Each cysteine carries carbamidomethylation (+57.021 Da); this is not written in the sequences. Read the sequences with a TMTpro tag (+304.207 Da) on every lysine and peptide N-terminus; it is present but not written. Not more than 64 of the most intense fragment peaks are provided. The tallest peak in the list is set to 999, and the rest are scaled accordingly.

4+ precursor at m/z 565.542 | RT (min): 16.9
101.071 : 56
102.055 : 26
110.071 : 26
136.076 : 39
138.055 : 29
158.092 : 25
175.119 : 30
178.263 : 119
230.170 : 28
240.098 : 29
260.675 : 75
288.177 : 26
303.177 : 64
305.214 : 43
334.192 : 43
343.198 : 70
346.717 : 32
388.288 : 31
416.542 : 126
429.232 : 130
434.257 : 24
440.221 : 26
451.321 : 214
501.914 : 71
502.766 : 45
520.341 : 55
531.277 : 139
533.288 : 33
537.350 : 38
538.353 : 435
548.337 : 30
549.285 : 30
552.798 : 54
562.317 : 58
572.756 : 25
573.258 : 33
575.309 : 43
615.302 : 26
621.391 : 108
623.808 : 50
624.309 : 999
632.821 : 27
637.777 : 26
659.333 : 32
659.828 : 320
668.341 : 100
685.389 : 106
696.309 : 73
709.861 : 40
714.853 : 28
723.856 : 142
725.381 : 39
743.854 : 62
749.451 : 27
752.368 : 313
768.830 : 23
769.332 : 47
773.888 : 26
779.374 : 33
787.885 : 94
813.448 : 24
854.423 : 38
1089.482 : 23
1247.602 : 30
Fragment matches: imm(Q) (101.07), imm(H) (110.07), y2-H2O(2+) (260.68), tag ion (305.21), y3-H2O(2+) (334.19), y3(2+) (343.20), b9(3+) (416.54), b5(2+) (429.23), b10(3+) (440.22), y1 (451.32), b12(3+) (501.91), b6(2+) (502.77), y2-H2O (520.34), b7(2+) (531.28), y2 (538.35), b9-H2O(2+) (615.30), y3-CH4SO (621.39), b9(2+) (624.31), b10(2+) (659.83), y3 (685.39), b11-H2O(2+) (714.85), b11(2+) (723.86), b12-NH3(2+) (743.85), y5-CH4SO (749.45), b12(2+) (752.37), b13-NH3(2+) (779.37), b13(2+) (787.89), y5 (813.45), b9 (1247.60)
First choice: RHSGDFGADAQGAM[+15.9949]SK
Conf.: confident
Mods: oxidation on M14; Theoretical neutral mass: 2258.1359 Da; Matched intensity: 74%; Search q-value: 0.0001; Source protein: Myoglobin (Mb, P04247); Taxon: Mus musculus; Neutral mass: 2258.139 Da

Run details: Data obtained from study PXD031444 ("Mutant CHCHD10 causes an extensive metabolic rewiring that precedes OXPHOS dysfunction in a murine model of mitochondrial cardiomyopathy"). organism=Mus musculus. Sample details: material: heart. The peptides result from digestion with trypsin. Instrument used: Orbitrap Fusion Lumos. Fragmentation used: HCD.